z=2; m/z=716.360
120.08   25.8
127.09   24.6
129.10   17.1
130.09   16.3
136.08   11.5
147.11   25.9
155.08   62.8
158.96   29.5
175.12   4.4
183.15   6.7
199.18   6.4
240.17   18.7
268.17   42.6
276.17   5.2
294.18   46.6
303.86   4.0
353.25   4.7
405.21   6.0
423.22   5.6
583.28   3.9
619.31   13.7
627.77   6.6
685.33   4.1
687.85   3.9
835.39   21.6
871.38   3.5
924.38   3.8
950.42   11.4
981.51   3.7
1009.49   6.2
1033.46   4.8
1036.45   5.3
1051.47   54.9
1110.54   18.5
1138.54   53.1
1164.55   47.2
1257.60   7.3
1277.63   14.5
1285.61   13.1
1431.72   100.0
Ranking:
- GPIITDGGLYEFK plus a sodium ion in place of a proton (+21.982 Da), site not determined: 0.90
From protein: Peptidase (NCAV_1581, A0A2K5ASW6)
Species: Candidatus Nitrosocaldus
Neutral mass: 1430.705 Da
Fragment ions: 147.11 y1, 294.18 y2, 423.22 y3, 950.42 y8, 1051.47 y9, 1164.55 y10, 1277.63 y11, 687.85 y12++, 155.08 b2, 268.17 b3, 619.31 b6, 1009.49 b10, 1138.54 b11, 1285.61 b12, 129.10 y1-H2O, 130.09 y1-NH3, 276.17 y2-H2O, 405.21 y3-H2O, 1033.46 y9-H2O, 127.09 a2, 240.17 a3, 1110.54 a11, 1257.60 a12, 1431.72 precursor, 120.08 immonium F, 136.08 immonium Y

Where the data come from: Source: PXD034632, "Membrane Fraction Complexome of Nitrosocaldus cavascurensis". This sample is of Candidatus Nitrosocaldus cavascurensis origin. The sample: material: cell membrane fraction; medium: freshwater medium with 1 mM ammonium chloride and 1 mM pyruvate; setting: bioreactor batch culture at 68 °C, pH 7.0; extract: n-dodecyl-beta-D-maltoside solubilized membrane proteins, blue-native PAGE gel bands. Peptides were generated by digestion with trypsin. Mass spectrometer: Q Exactive HF. Where isotope peaks gave a fragment's charge, it was converted to its singly charged m/z.